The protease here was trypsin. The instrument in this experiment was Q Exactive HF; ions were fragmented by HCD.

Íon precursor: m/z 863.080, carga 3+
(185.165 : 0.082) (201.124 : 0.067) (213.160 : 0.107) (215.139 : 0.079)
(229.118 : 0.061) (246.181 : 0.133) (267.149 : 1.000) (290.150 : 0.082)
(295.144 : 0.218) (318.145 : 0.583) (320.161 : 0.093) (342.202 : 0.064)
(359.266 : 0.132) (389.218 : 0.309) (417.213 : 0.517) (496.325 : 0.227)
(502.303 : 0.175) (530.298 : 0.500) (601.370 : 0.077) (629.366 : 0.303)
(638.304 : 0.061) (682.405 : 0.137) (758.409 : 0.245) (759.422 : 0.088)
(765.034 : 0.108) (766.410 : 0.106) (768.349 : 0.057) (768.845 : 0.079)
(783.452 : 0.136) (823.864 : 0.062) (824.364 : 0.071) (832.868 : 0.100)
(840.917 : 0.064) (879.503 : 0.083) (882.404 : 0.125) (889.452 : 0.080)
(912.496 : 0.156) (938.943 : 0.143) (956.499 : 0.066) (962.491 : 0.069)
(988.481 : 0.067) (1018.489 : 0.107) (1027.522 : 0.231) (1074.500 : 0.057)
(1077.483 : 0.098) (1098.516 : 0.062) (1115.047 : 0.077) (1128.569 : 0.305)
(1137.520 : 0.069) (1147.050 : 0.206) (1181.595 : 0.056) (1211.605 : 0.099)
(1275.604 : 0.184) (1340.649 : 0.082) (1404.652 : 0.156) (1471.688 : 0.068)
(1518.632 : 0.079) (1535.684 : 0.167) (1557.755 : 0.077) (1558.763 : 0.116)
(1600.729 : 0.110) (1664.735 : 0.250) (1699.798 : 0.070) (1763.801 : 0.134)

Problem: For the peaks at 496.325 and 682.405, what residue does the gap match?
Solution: Observed 186.080, residue mass 186.079, matched to tryptophan (W).

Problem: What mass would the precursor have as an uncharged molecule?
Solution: A neutral mass of 2586.218 Da follows from (m/z − 1.00728) × 3.

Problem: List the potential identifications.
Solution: FFPGYVLVEMEM(+15.99)TDETWHLVK - 99%

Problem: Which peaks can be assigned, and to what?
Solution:
246.181,y2+ +VK
359.266,y3+ +L
496.325,y4+ +H
682.405,y5+ +W
783.452,y6+ +T
912.496,y7+ +E
1027.522,y8+ +D
1128.569,y9+ +T
1275.604,y10+ +M(+15.99)
638.304,y10++
1404.652,y11+ +E
1535.684,y12+ +M
768.349,y12++
1664.735,y13+ +E
832.868,y13++
1763.801,y14+ +V
882.404,y14++
938.943,y15++ +L
988.481,y16++ +V
1098.516,y18++ +GY
1147.050,y19++ +P
765.034,y19+++
295.144,b2+ +FF
1211.605,y10-CH4SO+
1340.649,y11-CH4SO+
1471.688,y12-CH4SO+
1600.729,y13-CH4SO+
823.864,y13-H2O++
824.364,y13-NH3++
1699.798,y14-CH4SO+
1115.047,y19-CH4SO++
267.149,a2+
185.165,int VL-CO
201.124,int VE-CO
213.160,int VL
229.118,int VE
318.145,int PGY
320.161,int GYV
342.202,int LVE
417.213,int PGYV
530.298,int PGYVL
629.366,int PGYVLV
768.845,y12++ isotope